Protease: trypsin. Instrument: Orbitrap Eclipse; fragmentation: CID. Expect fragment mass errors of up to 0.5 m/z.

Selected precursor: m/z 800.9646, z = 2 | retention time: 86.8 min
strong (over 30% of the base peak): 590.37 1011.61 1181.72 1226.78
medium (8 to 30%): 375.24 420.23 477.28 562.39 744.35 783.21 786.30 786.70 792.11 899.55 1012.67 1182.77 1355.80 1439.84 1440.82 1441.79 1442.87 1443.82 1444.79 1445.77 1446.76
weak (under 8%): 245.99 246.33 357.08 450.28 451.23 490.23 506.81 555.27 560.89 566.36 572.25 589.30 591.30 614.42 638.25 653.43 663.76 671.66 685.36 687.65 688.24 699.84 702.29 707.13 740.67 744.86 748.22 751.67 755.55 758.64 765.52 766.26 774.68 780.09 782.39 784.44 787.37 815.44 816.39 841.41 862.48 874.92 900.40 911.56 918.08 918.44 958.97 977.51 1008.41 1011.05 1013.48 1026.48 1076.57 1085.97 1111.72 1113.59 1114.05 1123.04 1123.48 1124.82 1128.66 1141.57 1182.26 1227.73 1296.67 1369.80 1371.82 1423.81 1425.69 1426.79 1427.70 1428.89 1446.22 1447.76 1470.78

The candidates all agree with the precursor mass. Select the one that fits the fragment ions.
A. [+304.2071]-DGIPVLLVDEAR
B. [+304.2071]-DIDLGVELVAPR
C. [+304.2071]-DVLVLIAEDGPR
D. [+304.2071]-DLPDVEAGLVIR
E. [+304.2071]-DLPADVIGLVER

Best fit: A

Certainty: 0.99
Peak labels: 375.24 [y3], 420.23 [b1], 477.28 [b2], 490.23 [y4], 562.39 [a3], 589.30 [y5], 590.37 [b3], 591.30 [b3 M+1], 685.36 [y6-NH3], 786.30 [b5], 792.11 [parent-H2O²⁺], 815.44 [y7], 899.55 [b6], 900.40 [b6 M+1], 1011.61 [y9], 1012.67 [b7], 1013.48 [b7 M+1], 1111.72 [b8], 1181.72 [y11], 1226.78 [b9], 1227.73 [b9 M+1], 1355.80 [b10], 1426.79 [b11], 1427.70 [b11 M+1]